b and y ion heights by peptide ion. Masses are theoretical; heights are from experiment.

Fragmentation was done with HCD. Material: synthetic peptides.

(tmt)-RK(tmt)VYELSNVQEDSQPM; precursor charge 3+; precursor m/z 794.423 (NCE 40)
150.058 | 8 y1
247.111 | 95 y2
372.268 | 2 b2^2
386.271 | 4 b1
421.802 | 2 b3^2
503.334 | 2 b4^2
567.855 | 19 b5^2
624.397 | 7 b6^2
667.913 | 20 b7^2
724.935 | 100 b8^2
774.469 | 16 b9^2
838.498 | 14 b10^2
903.020 | 4 b11^2
960.533 | 17 b12^2
1004.049 | 2 b13^2
1068.078 | 1 b14^2
1134.703 | 2 b5
1448.863 | 3 b8

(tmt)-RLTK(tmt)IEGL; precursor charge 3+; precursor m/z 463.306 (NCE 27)
132.102 | 64 y1
189.123 | 100 y2
193.639 | 29 b1^2
318.166 | 21 y3
479.334 | 29 b4^2
535.876 | 36 b5^2
600.403 | 86 b3
628.908 | 43 b7^2

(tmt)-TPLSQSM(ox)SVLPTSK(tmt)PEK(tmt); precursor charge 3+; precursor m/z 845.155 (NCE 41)
331.218 | 72 b1
376.276 | 44 y1
428.271 | 3 b2
480.318 | 6 y4^2
505.318 | 8 y2
523.834 | 11 y5^2
541.355 | 43 b3
574.358 | 6 y6^2
602.371 | 100 y3
622.884 | 56 y7^2
628.387 | 33 b4
679.426 | 12 y8^2
728.961 | 6 y9^2
756.445 | 31 b5
772.477 | 4 y10^2
843.477 | 19 b6
889.510 | 3 y12^2
959.629 | 8 y4
990.513 | 3 b7
1046.661 | 9 y5
1077.545 | 5 b8
1147.709 | 7 y6
1176.613 | 2 b9
1244.761 | 39 y7
1357.846 | 6 y8

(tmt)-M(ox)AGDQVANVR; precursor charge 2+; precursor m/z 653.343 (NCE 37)
175.119 | 76 y1
274.187 | 8 y2
377.206 | 12 b1
388.230 | 6 y3
401.214 | 1 y7^2
448.243 | 6 b2
459.267 | 16 y4
505.264 | 3 b3
558.336 | 9 y5
620.291 | 17 b4
686.394 | 100 y6
748.350 | 26 b5
801.421 | 10 y7
847.418 | 11 b6
858.443 | 35 y8
918.455 | 6 b7
929.480 | 71 y9
1032.498 | 9 b8
1131.567 | 3 b9

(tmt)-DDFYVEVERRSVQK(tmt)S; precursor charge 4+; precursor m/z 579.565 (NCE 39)
106.050 | 5 y1
345.197 | 22 b1
363.895 | 33 y7^3
439.932 | 31 y9^3
460.224 | 86 b2
463.308 | 20 y2
467.288 | 6 y6^2
482.946 | 2 y10^3
513.598 | 5 b10^3
515.969 | 3 y11^3
542.609 | 2 b11^3
545.338 | 10 y7^2
570.323 | 8 y12^3
591.366 | 15 y3
607.292 | 100 b3
609.859 | 4 y8^2
619.346 | 24 y13^3
657.688 | 13 y14^3
659.394 | 9 y9^2
690.435 | 5 y4
723.915 | 8 y10^2
770.356 | 58 b4
773.449 | 7 y11^2
777.467 | 8 y5
869.424 | 13 b5
928.515 | 3 y13^2
998.467 | 10 b6
1226.578 | 2 b8

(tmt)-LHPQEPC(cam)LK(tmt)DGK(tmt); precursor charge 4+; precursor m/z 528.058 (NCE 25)
240.660 | 2 b2^2
343.254 | 4 b1
353.216 | 18 b4^2
376.276 | 5 y1
417.737 | 35 b5^2
425.921 | 18 y7^3
433.297 | 7 y2
453.295 | 3 y4^2
466.264 | 2 b6^2
468.936 | 1 y8^3
480.313 | 63 b2
509.837 | 4 y5^2
511.622 | 1 y9^3
521.302 | 2 b9^3
543.973 | 100 y10^3
546.279 | 3 b7^2
548.324 | 3 y3
559.645 | 3 b10^3
589.852 | 5 y6^2
638.378 | 71 y7^2
702.900 | 22 y8^2
705.424 | 2 b4
766.929 | 3 y9^2
834.467 | 8 b5

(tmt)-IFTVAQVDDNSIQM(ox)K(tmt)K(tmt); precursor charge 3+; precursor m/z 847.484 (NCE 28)
343.254 | 67 b1
376.276 | 33 y1
490.323 | 33 b2
591.370 | 17 b3
604.875 | 17 y6^2
661.897 | 100 y7^2
690.439 | 33 b4
719.410 | 67 y8^2
761.476 | 17 b5
776.924 | 17 y9^2
889.534 | 17 b6
926.006 | 33 y12^2
1099.598 | 33 y15^2
1218.657 | 17 b9

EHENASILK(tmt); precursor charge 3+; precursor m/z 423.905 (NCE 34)
245.184 | 5 y2^2
267.109 | 14 b2
376.276 | 100 y1
396.151 | 8 b3
489.360 | 91 y2
510.194 | 8 b4
581.231 | 14 b5
602.444 | 9 y3
668.263 | 12 b6
781.348 | 3 b7

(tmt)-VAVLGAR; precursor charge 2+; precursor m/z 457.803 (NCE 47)
175.119 | 100 y1
246.156 | 14 y2
303.178 | 5 y3
329.239 | 46 b1
400.276 | 56 b2
416.262 | 5 y4
499.344 | 40 b3
586.367 | 9 y6
612.428 | 6 b4
669.450 | 6 b5

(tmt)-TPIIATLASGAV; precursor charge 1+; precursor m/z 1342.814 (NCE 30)
331.218 | 77 b1
333.177 | 1 y4
404.214 | 2 y5
428.271 | 1 b2
517.298 | 1 y6
541.355 | 72 b3
618.346 | 2 y7
654.439 | 100 b4
689.383 | 1 y8
725.476 | 91 b5
826.524 | 99 b6
939.608 | 79 b7
1010.645 | 86 b8
1012.604 | 5 y11
1097.677 | 38 b9
1154.698 | 18 b10
1225.735 | 28 b11

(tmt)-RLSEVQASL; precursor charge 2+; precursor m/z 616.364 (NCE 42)
132.102 | 17 y1
219.134 | 27 y2
358.219 | 53 b4^2
386.271 | 7 b1
407.753 | 21 b5^2
471.782 | 100 b6^2
499.355 | 1 b2
507.301 | 18 b7^2
550.817 | 6 b8^2
586.387 | 3 b3
715.430 | 35 b4
814.498 | 20 b5
942.557 | 15 b6
1013.594 | 2 b7
1100.626 | 1 b8

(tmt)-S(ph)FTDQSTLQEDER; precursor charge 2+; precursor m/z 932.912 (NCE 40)
175.119 | 41 y1
304.162 | 100 y2
397.169 | 7 b1
419.188 | 11 y3
548.231 | 3 y4
676.290 | 4 y5
760.312 | 2 b4
789.374 | 5 y6
888.370 | 2 b5
890.421 | 4 y7
977.453 | 6 y8
1105.512 | 13 y9
1220.539 | 2 y10
1321.587 | 2 y11
1468.655 | 2 y12